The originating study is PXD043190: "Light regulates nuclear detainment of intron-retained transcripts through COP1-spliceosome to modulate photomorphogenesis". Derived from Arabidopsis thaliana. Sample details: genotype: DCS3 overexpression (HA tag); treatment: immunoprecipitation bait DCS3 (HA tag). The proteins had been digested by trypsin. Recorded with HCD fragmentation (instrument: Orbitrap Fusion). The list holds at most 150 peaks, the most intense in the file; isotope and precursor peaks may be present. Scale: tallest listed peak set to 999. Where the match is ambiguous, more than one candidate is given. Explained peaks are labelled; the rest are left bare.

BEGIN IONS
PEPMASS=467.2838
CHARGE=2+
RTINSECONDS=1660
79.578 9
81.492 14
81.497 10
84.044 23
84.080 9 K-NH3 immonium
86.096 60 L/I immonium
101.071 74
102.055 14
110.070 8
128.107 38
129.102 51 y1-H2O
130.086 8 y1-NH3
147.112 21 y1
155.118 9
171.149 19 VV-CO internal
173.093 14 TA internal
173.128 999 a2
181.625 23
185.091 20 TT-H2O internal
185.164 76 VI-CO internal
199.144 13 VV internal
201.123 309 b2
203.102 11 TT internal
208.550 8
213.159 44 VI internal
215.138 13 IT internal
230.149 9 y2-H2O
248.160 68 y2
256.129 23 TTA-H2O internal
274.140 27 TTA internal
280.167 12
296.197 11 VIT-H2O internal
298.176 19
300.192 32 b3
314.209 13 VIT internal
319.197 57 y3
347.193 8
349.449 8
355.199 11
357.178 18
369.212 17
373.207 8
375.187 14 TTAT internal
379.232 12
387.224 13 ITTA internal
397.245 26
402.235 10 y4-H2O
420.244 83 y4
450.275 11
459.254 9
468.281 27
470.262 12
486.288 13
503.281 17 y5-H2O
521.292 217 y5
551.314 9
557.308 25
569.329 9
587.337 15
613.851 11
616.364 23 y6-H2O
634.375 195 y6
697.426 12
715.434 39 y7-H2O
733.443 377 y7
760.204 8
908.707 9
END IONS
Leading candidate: TVVITTATK - 0.99
Chemical formula: C41H76N10O14; Calculated mass: 932.5542 Da; Mass error: -1.3 ppm; Share of listed intensity explained: 84%